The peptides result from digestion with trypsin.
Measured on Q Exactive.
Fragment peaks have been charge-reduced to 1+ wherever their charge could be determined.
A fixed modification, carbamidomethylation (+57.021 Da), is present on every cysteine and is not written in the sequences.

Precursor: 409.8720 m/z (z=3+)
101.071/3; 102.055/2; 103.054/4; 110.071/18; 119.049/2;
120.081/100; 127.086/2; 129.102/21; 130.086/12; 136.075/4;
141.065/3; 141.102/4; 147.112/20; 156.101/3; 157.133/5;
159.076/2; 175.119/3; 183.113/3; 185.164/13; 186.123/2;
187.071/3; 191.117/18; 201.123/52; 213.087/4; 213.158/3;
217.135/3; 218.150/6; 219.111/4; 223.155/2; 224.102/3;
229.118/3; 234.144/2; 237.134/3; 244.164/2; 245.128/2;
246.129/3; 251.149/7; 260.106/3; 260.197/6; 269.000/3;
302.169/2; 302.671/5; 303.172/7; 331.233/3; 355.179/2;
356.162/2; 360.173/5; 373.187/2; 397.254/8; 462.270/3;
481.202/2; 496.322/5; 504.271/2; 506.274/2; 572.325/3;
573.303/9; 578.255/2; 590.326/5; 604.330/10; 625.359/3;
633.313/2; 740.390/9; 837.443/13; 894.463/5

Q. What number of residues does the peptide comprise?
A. Residues: 11.

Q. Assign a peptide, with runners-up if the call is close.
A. FADGPDEVHLK (99%)

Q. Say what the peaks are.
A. E immonium at 102.055, H immonium at 110.071, F immonium at 120.081, y1-18 at 129.102, y1-17 at 130.086, y1 at 147.112, int AD-28 at 159.076, int AD at 187.071, a2 at 191.117, int EV-28 at 201.123, int PD at 213.087, b2 at 219.111, int HL-28 at 223.155, int EV at 229.118, int VH at 237.134, int HL at 251.149, y2 at 260.197, y3 at 397.254, int DEVH at 481.202, y4 at 496.322, int PDEVH at 578.255, y5 at 625.359, y6 at 740.390, y7 at 837.443, y8 at 894.463

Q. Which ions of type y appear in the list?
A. y1, y2, y3, y4, y5, y6, y7 and y8.

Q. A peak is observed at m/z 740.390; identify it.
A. m/z 740.390 corresponds to y6, i.e. the last 6 residues (DEVHLK), charge 1+.